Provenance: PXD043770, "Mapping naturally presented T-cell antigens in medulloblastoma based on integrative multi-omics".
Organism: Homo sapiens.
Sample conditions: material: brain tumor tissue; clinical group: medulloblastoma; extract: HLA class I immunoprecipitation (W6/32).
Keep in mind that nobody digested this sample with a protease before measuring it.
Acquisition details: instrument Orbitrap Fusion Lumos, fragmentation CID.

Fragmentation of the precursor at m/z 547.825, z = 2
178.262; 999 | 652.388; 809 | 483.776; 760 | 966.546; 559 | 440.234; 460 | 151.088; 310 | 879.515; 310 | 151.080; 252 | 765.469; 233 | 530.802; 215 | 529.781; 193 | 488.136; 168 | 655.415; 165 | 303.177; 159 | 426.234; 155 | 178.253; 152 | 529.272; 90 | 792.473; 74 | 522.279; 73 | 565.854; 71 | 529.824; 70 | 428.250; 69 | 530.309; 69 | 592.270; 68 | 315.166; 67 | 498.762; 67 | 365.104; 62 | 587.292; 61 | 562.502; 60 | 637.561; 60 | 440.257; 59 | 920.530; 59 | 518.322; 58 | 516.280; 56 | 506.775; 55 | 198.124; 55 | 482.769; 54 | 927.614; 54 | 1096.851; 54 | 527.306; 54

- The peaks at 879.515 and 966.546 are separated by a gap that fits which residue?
  The two peaks differ by 87.031; this matches serine (S), residue mass 87.032.

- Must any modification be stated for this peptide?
  No, nothing to report.

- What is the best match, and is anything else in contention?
  KSNLIVHQR (0.99)

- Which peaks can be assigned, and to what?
  b_2-18 at 198.124; y_2 at 303.177; int(SNL) at 315.166; b_4-17 at 426.234; int(SNLI) at 428.250; y_3 at 440.234; y_7^2+ at 440.257; y_8^2+ at 483.776; y_4-17 at 522.279; y_5 at 652.388; b_6 at 655.415; y_6 at 765.469; b_7 at 792.473; y_7 at 879.515; b_8 at 920.530; y_8 at 966.546

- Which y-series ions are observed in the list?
  y2, y3, y5, y6, y7 and y8.

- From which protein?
  Zinc finger protein 614 (ZNF614, Q8N883), residues 327 to 335 (not unique: other genes encoding it, 6).

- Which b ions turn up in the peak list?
  b6, b7 and b8.

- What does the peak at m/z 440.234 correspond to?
  It is y_3 at m/z 440.234: the last 3 residues (HQR), charge 1+.